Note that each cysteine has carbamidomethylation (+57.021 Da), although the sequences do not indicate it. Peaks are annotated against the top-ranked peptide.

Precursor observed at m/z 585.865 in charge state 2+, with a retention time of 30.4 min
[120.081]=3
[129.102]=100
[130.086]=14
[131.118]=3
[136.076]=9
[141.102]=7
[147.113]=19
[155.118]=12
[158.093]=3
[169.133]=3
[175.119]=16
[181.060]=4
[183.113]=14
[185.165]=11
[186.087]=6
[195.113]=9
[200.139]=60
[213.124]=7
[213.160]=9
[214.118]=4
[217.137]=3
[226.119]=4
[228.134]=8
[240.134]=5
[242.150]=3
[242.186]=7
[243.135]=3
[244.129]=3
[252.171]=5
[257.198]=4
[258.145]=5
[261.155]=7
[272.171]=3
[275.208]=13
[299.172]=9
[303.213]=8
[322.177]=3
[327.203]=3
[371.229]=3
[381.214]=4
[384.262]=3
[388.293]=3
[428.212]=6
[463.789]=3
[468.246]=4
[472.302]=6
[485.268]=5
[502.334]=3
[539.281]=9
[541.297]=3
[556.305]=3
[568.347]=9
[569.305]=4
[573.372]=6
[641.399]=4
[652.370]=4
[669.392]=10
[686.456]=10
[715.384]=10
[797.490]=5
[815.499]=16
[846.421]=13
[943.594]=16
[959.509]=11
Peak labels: {"y1-H2O": 129.102, "y1-NH3": 130.086, "y1": 147.113, "a2": 200.139, "b2": 228.134, "y2-H2O": 257.198, "y2": 275.208, "internal IAN": 299.172, "internal IKE": 371.229, "y3": 388.293, "internal EIAN": 428.212, "y8-NH3++": 463.789, "b4-NH3": 468.246, "y8++": 472.302, "b4": 485.268, "y4": 502.334, "y5": 573.372, "a6": 641.399, "b6-NH3": 652.370, "b6": 669.392, "y6": 686.456, "y7-H2O": 797.490, "y7": 815.499, "y8": 943.594}
Potential peptides:
1. NIKEIANIKK, probability 99%
Mods: none
Molecular formula: C52H95N15O15
Intensity explained: 57%
Protein match: peptidylprolyl isomerase (TDE_1658, Q73M52)
Location: 220-229
Measured neutral mass: 1169.715 Da
Residues the ladder does not order: N1-I2

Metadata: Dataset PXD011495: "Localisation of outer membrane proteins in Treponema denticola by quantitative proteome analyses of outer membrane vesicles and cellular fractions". The sample under study is from Treponema denticola ATCC 35405. Digestion enzyme: trypsin. The data come from Q Exactive.